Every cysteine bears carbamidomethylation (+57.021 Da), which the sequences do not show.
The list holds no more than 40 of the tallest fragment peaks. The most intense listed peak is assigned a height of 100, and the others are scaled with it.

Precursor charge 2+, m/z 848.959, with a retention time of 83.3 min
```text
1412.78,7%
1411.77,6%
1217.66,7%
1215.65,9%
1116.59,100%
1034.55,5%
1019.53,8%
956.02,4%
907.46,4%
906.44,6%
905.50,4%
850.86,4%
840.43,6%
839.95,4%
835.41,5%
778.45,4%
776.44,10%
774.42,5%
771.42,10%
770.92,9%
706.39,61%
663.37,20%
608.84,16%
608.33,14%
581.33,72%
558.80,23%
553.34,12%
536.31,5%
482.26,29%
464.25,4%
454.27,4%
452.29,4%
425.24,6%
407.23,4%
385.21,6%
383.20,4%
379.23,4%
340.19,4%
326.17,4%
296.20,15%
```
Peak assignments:
y5 663.37
y6 +L 776.44
y7 +E 905.50
y8 +N 1019.53
y9 +P 1116.59
y9++ 558.80
y10 +V 1215.65
y10++ 608.33
y12 +PV 1411.77
y12++ 706.39
y13++ +E 770.92
b4 383.20
b5 +V 482.26
b6 +V 581.33
b10 1034.55
b5-H2O 464.25
b8-H2O 774.42
a5 454.27
a6 553.34
prec-H2O++ 839.95
int(PVV) 296.20
int(VEP) 326.17
int(ELP) 340.19
int(VEPV) 425.24
y10++ isotope 608.84
y13++ isotope 771.42
y12 isotope 1412.78
Leading candidate: GVEPVVPNELPFMIR
Match probability: 99%
Modifications: none
Bonds covered: 9 of 14
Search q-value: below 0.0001
Precursor neutral mass: 1695.903 Da

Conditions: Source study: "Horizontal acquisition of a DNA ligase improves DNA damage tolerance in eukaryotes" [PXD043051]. The sample material stems from Adineta vaga. The digest was prepared with trypsin. Instrument used: timsTOF Pro.